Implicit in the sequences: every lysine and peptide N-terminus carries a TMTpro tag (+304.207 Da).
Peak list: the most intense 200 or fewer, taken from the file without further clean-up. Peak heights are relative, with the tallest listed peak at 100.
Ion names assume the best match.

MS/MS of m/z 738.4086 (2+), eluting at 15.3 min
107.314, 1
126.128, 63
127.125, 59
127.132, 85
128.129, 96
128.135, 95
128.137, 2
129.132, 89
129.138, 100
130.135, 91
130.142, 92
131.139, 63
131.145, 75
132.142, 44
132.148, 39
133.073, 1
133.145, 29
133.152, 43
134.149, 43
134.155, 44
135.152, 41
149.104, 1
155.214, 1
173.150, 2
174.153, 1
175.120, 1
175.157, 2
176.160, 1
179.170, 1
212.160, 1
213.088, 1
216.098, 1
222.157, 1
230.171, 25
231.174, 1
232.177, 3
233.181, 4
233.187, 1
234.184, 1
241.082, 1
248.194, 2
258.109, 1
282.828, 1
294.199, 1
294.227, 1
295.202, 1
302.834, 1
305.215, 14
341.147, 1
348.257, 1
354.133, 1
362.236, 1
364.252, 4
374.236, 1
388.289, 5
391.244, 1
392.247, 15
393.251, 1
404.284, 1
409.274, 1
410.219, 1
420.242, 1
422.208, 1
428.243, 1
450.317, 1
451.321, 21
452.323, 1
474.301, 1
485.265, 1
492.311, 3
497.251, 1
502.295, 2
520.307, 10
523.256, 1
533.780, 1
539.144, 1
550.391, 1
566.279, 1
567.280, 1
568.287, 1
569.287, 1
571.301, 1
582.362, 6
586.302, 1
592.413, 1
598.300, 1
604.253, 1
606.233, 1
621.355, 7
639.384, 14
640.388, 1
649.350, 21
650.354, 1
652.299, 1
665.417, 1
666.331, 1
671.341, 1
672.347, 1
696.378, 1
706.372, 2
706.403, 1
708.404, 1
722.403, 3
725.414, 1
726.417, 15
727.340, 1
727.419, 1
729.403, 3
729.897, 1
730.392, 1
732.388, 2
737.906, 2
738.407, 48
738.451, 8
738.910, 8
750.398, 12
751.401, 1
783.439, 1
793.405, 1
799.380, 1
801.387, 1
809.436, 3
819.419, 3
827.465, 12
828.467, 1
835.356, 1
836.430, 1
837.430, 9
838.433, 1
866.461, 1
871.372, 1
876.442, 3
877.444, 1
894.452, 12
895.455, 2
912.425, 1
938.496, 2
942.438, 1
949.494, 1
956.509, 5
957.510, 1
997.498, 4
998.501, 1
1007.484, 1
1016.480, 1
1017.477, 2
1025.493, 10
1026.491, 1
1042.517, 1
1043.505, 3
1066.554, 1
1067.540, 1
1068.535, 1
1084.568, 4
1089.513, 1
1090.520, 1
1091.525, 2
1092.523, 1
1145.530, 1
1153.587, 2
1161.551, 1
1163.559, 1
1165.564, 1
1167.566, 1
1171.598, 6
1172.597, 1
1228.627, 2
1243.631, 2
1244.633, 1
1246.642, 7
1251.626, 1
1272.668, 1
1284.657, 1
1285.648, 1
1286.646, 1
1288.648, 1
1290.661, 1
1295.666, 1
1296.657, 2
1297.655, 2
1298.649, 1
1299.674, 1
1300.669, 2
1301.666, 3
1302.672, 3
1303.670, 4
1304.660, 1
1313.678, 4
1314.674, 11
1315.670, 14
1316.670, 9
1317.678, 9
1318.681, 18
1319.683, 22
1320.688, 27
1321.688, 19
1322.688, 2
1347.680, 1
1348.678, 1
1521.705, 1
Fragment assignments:
- 451.321: y1
- 582.362: y2
- 639.384: y3
- 726.417: y4
- 827.465: y5
- 956.509: y6
- 1084.568: y7
- 392.247: b1
- 520.307: b2
- 649.350: b3
- 750.398: b4
- 837.430: b5
- 894.452: b6
- 1025.493: b7
- 708.404: y4-H2O
- 938.496: y6-H2O
- 1066.554: y7-H2O
- 1067.540: y7-NH3
- 533.780: y7-H2O^2
- 502.295: b2-H2O
- 732.388: b4-H2O
- 819.419: b5-H2O
- 876.442: b6-H2O
- 1007.484: b7-H2O
- 364.252: a1
- 492.311: a2
- 621.355: a3
- 722.403: a4
- 809.436: a5
- 866.461: a6
- 997.498: a7
- 729.403: precursor-H2O^2
- 738.407: precursor^2
- 258.109: internal-QE
- 305.215: tag ion
- 126.128: tag reporter
- 127.125: tag reporter
- 127.132: tag reporter
- 128.129: tag reporter
- 128.135: tag reporter
- 128.137: tag reporter
- 129.132: tag reporter
- 129.138: tag reporter
- 130.135: tag reporter
- 130.142: tag reporter
- 131.139: tag reporter
- 131.145: tag reporter
- 132.142: tag reporter
- 132.148: tag reporter
- 133.145: tag reporter
- 133.152: tag reporter
- 134.149: tag reporter
- 134.155: tag reporter
- 135.152: tag reporter
- 393.251: b1 iso1
- 452.323: y1 iso1
- 640.388: y3 iso1
- 650.354: b3 iso1
- 727.419: y4 iso1
- 738.910: precursor^2 iso1
- 751.401: b4 iso1
- 828.467: y5 iso1
- 838.433: b5 iso1
- 877.444: b6-H2O iso1
- 895.455: b6 iso1
- 957.510: y6 iso1
- 998.501: a7 iso1
- 1026.491: b7 iso1
- 1068.535: y7-NH3 iso1
Proposed sequence: SQETSGMK (secure, 99%)
Modified residues: only the fixed ones
Formula: C49[13C]14H108N12[15N]4O21S
Error: +5.4 ppm
Intensity explained: 84%
Bond coverage: 7 of 7
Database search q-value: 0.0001
Species: Mus musculus
Precursor neutral mass: 1474.803 Da

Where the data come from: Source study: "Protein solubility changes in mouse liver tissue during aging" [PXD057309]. The material is from Mus musculus. Sample conditions: run type: fraction series; material: liver; fraction: 31. Enzyme: trypsin. Instrument and fragmentation method: Orbitrap Exploris 480, HCD.